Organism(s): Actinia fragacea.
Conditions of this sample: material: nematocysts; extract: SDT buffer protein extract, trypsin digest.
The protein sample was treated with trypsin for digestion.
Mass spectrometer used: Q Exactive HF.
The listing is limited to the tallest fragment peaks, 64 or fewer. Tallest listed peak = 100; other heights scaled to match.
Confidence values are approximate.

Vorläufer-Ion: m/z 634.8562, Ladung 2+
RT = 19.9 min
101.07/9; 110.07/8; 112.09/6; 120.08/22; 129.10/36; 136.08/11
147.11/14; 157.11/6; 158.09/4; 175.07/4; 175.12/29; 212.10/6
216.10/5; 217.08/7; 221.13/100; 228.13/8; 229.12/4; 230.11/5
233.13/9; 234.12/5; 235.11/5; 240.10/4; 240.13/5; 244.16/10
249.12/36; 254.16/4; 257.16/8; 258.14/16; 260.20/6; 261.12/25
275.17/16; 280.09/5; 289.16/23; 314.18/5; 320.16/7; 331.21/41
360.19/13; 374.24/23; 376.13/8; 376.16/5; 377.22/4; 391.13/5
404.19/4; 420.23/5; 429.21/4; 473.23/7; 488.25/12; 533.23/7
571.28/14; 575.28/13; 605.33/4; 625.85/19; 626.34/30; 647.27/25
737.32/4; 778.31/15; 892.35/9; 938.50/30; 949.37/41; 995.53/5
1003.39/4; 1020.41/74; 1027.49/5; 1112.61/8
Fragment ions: 175.12 is y1 +R; 331.21 is y3 +GV; 1112.61 is y11; 254.16 is b2 +RP; 938.50 is b9; 995.53 is b10 +G; 157.11 is y1-18; 158.09 is y1-17; 257.16 is y2-17; 314.18 is y3-17; 429.21 is y4-17; 625.85 is parent-18(2+); 626.34 is parent-17(2+); 101.07 is Imm-Q; 112.09 is Imm-R-17
First choice: RPGQTAVIDGVR - fairly high, 90%
Formula: C53H93N19O17
Theoretical neutral mass: 1267.6997 Da
Mass error: -1.4 ppm
Share of listed intensity explained: 23%
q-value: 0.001
Source protein: Catenin beta-like (LOC116295444, A0A6P8I2I0)
Position in protein: 540-551
Measured neutral mass: 1267.698 Da
Probably co-isolated: TFAGNMNEDNR, charge 2, m/z 634.77; its peaks: 249.12 is b2; 289.16 is y2; 320.16 is b3; 404.19 is y3; 533.23 is y4; 647.27 is y5; 778.31 is y6; 892.35 is y7; 949.37 is y8; 1020.41 is y9